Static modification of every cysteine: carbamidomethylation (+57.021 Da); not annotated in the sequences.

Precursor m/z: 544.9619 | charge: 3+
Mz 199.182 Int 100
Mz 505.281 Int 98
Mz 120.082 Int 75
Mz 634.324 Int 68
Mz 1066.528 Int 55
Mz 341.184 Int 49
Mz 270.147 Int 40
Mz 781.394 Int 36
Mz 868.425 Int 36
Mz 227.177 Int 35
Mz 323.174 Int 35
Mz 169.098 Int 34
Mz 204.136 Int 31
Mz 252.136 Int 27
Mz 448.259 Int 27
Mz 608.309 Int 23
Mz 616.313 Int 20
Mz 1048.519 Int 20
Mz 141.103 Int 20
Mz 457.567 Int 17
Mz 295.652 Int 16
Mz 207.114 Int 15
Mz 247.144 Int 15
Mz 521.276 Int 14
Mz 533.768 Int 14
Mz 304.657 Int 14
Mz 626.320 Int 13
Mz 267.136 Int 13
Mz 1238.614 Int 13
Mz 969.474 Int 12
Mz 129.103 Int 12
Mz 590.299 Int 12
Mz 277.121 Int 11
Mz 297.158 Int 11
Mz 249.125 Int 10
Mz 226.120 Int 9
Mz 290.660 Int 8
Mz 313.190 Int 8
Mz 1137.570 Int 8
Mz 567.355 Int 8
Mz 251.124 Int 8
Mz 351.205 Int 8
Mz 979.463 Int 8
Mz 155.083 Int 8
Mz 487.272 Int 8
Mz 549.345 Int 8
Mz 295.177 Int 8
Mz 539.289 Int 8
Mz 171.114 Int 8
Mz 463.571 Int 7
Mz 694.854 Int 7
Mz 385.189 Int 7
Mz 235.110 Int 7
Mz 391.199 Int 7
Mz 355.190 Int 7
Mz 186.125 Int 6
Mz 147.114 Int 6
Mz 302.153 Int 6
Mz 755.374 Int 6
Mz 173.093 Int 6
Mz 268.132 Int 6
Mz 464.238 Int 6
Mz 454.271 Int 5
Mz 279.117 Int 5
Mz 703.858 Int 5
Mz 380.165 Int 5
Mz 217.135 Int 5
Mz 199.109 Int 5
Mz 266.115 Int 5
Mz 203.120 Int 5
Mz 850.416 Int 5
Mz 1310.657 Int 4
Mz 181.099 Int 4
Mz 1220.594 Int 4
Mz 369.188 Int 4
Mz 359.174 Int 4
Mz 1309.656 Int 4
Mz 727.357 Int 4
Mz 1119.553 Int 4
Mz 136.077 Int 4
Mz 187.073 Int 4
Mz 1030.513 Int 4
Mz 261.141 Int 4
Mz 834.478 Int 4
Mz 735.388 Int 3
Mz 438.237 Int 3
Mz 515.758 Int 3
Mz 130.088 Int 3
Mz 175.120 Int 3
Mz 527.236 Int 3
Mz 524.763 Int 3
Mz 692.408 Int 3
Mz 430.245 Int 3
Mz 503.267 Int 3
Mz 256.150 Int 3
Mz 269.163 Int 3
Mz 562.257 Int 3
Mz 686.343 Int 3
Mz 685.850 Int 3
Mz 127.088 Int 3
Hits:
- LLPATAPTSFEGPFGK (99%)
Modified residues: none
Elemental formula: C77H117N17O22
Error: +4.9 ppm
Backbone bonds with an ion: 14 of 15
Protein match: Arrestin domain-containing protein 1 (ARRDC1, Q8N5I2)
Position in protein: 91-106
Neutral mass: 1631.864 Da
Order not shown by the fragments: none
Matched peaks:
ion	m/z
y1	147.114
y2	204.136
y3	351.205
y4	448.259
y5	505.281
y6	634.324
y7	781.394
y7(2+)	391.199
y8	868.425
y9	969.474
y10	1066.528
y10(2+)	533.768
y11	1137.570
y12	1238.614
y13	1309.656
y14(2+)	703.858
b2	227.177
b6	567.355
y1-H2O	129.103
y1-NH3	130.088
y2-H2O	186.125
y4-H2O	430.245
y6-H2O	616.313
y8-H2O	850.416
y10-H2O	1048.519
y10-H2O(2+)	524.763
y11-H2O	1119.553
y12-H2O	1220.594
y14-H2O(2+)	694.854
b6-H2O	549.345
b9-H2O	834.478
a2	199.182
p-NH3(3+)	539.289
internal-GP-CO	127.088
internal-PA-CO	141.103
internal-GP	155.083
internal-PA	169.098
internal-PT-CO	171.114
internal-AT	173.093
internal-PT-H2O	181.099
internal-EG	187.073
internal-PT	199.109
internal-SF-CO	207.114
internal-SF	235.110
internal-FE-CO	249.125
internal-PAT-H2O	252.136
internal-PAT	270.147
internal-FE	277.121
internal-GPF	302.153
internal-PATA	341.184
internal-GPFG	359.174
internal-PATAP	438.237
internal-PTSFE	562.257
F immonium	120.082
y13 M+1	1310.657

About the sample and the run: Taxonomy: Homo sapiens. Fragmentation mode: HCD.